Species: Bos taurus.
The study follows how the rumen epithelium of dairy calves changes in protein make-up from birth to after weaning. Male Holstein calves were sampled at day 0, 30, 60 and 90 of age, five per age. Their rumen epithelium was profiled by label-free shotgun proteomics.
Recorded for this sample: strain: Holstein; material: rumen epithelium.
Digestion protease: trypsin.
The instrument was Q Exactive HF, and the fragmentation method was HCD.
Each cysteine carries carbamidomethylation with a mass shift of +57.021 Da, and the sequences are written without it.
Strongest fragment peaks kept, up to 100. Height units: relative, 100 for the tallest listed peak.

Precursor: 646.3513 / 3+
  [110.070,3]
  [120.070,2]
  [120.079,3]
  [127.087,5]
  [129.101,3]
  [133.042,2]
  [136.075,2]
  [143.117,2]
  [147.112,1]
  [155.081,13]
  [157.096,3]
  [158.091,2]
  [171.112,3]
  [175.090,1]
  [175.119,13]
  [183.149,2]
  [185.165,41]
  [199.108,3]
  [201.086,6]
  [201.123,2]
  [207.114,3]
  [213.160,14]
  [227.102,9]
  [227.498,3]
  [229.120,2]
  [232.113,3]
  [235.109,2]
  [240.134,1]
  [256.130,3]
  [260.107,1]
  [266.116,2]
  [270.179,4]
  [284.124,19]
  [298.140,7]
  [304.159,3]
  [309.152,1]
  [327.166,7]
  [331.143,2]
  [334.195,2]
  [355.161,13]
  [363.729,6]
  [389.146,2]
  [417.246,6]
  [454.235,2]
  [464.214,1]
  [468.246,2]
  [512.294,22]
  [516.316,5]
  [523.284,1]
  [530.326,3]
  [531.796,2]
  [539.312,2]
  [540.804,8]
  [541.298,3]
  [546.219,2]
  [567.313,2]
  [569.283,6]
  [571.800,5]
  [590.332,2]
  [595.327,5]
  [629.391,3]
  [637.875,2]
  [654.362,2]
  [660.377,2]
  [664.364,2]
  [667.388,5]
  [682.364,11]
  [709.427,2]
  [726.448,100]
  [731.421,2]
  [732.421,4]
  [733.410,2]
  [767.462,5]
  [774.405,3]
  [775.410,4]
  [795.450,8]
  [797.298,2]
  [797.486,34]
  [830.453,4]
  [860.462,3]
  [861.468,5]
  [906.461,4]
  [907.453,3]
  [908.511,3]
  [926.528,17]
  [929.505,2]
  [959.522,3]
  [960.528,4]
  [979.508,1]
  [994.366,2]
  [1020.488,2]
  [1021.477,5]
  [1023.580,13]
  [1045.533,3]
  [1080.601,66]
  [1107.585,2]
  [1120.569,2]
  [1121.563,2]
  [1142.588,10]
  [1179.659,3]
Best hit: REPWLLPSQYHEIIR
Posterior probability: 0.90
Also possible: none
Modified residues: none | Calculated monoisotopic mass: 1936.0319 Da | Explained intensity: 13% | Bonds covered: 8 of 14 | From protein: Neutral alpha-glucosidase AB (GANAB, F1N6Y1) | Residues: 706-720 | Organism: Bos taurus | Measured neutral mass: 1936.032 Da | Order not shown by the fragments: R1-W4, S8-Q9, E12-I14
Assigned peaks: 175.12: y1, 682.36: b5, 1142.59: y9, 795.45: b6, 569.28: b4, 667.39: y5, 571.80: y9++, 830.45: y6, 1045.53: y8, 530.33: y4, 110.07: imm H, 136.08: imm Y, 334.20: y5++, 664.36: b5-H2O, 158.09: y1-NH3, 1107.59: b9, 523.28: y8++